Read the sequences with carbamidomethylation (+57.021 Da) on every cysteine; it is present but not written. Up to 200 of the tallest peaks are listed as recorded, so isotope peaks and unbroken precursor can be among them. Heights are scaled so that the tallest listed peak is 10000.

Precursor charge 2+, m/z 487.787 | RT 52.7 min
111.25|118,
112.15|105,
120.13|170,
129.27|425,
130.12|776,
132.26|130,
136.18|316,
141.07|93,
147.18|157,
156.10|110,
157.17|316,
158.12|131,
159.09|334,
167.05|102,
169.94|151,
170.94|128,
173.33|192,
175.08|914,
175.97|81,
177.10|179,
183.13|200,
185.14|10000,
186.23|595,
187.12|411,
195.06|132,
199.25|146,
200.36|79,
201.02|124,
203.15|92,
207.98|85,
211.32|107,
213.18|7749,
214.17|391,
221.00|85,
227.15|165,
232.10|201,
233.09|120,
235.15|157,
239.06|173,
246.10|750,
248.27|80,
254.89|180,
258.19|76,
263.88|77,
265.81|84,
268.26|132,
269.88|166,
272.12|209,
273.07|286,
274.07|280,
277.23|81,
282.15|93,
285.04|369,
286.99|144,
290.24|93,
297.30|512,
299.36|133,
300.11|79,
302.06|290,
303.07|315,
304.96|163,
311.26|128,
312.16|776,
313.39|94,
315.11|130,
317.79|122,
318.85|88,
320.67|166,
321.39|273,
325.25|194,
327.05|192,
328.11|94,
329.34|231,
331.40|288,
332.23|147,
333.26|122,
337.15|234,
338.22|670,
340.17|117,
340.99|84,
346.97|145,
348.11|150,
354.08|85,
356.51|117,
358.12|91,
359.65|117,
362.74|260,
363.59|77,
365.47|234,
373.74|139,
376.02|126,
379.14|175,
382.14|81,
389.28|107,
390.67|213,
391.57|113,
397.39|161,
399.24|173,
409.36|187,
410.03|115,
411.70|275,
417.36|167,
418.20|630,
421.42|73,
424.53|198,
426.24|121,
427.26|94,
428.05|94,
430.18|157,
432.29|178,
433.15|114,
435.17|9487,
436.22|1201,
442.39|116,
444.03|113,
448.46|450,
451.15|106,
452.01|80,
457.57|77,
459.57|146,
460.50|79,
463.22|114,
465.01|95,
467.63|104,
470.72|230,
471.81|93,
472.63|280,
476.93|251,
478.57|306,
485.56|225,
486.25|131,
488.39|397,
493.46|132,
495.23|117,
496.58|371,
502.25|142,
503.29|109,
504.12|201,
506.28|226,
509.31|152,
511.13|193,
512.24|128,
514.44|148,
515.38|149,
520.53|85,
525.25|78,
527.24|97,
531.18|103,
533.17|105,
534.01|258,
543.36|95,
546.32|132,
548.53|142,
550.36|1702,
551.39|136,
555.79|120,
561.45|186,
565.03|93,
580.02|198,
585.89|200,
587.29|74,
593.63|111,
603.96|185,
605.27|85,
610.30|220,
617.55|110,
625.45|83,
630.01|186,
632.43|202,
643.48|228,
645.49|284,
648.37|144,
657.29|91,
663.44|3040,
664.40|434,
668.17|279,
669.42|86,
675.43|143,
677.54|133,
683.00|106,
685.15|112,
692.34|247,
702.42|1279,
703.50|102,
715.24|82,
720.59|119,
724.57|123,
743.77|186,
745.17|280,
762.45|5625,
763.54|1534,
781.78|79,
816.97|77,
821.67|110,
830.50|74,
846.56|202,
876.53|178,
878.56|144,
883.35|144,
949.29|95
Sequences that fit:
* VIVIDPYR - 99%
Elemental formula: C46H75N11O12
Theoretical neutral mass: 973.5597 Da
Matched intensity: 58%
Backbone bonds with an ion: 6 of 7
Observed mass: 973.559 Da
Stretches of unproven order: V1-I2
Labelled peaks:
136.18,imm. Y
157.17,y(1)-H2O
175.08,y(1)
185.14,a(2)
213.18,b(2)
312.16,b(3)
338.22,y(2)
418.20,y(3)-NH3
435.17,y(3)
436.22,y(3) M+1
550.36,y(4)
551.39,y(4) M+1
663.44,y(5)
664.40,y(5) M+1
762.45,y(6)
763.54,y(6) M+1

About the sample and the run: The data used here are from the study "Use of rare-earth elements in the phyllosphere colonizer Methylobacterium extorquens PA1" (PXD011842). The sample was prepared from Methylorubrum extorquens PA1. Experimental condition: strain: PA1; material: bacterial cells. Proteins were subjected to digestion with trypsin. These are HCD spectra acquired on Orbitrap Fusion. The fragment scans are low resolution (about ±0.5 m/z).